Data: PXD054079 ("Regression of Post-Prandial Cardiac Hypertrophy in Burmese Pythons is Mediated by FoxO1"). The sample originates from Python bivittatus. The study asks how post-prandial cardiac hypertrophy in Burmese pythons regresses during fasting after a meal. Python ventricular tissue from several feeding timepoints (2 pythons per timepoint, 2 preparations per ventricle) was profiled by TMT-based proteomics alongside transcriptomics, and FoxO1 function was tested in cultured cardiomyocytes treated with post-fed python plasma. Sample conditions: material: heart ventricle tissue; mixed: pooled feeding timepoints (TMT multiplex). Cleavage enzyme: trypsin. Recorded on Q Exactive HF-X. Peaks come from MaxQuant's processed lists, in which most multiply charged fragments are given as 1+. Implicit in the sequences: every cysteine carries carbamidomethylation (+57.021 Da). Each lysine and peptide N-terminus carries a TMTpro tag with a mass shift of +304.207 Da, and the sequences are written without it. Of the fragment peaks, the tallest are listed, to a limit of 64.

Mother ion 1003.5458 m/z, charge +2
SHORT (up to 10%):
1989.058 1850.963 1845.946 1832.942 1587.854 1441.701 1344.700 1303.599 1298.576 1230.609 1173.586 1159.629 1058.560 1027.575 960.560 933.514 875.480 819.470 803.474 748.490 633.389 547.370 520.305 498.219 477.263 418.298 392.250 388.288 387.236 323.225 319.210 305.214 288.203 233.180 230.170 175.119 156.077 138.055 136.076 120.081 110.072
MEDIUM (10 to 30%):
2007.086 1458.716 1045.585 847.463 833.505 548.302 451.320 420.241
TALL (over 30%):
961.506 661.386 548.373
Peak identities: y1 = 451.320, y2 = 548.373, y5 = 833.505, y7 = 1045.585, y8 = 1159.629, b1 = 420.241, b2 = 477.263, b3 = 548.302, b4 = 661.386, b5 = 847.463, b6 = 961.506, b7 = 1058.560, b8 = 1173.586, b9 = 1230.609, b11 = 1458.716, y7-H2O = 1027.575, b11-NH3 = 1441.701, a1 = 392.250, a3 = 520.305, a4 = 633.389, a5 = 819.470, a6 = 933.514, internal PDGLD = 498.219, cleaved tag = 305.214
First choice: DGAIWNPDGLDPK
Reliability: 0.99
Modifications: only the fixed ones
Chemical formula: C78[13C]14H142N18[15N]4O27
Intensity explained: 77%
Bond coverage: 11 of 12
Protein: Glutamate dehydrogenase (GLUD1, A0A9F2RCE4)
Precursor neutral mass: 2005.077 Da